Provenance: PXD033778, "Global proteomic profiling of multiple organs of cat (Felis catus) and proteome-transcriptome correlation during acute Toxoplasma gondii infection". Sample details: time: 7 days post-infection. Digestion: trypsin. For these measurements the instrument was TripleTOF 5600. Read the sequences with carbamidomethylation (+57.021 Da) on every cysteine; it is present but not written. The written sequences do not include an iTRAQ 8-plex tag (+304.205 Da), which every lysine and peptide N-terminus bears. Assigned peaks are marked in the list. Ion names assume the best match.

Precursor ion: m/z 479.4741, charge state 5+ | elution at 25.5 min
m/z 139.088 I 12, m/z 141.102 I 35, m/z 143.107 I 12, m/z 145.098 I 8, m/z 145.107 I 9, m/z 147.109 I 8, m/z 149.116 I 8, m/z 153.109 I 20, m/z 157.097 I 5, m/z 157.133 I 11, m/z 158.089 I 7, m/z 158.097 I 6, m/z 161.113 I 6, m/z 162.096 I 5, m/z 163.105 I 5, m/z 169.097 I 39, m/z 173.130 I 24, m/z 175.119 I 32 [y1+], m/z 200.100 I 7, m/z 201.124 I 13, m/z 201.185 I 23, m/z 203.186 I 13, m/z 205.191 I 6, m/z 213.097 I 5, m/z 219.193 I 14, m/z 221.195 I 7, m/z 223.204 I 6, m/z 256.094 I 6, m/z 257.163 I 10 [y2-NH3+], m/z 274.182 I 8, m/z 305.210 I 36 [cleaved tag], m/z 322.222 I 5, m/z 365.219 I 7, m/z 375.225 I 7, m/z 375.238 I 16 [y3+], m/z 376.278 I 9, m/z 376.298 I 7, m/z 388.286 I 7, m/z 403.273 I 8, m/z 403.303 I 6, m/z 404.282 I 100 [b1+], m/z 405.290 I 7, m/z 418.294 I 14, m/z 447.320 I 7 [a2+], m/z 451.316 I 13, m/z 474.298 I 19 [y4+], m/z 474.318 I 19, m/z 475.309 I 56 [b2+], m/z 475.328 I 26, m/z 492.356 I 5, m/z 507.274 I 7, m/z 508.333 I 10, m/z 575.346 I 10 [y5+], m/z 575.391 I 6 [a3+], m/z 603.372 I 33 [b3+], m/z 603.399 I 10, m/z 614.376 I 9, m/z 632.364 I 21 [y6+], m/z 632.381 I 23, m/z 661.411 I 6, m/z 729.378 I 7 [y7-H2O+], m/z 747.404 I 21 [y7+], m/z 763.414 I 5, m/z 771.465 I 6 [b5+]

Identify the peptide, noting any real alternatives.
- VAQPAITDNKDGTVTVR, probability 0.99

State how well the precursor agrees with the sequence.
Calc. m/z 479.4780, error -8.1 ppm.

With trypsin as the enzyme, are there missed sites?
Missed cleavage count: 1; located after K10.

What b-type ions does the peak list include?
b1, b2, b3 and b5.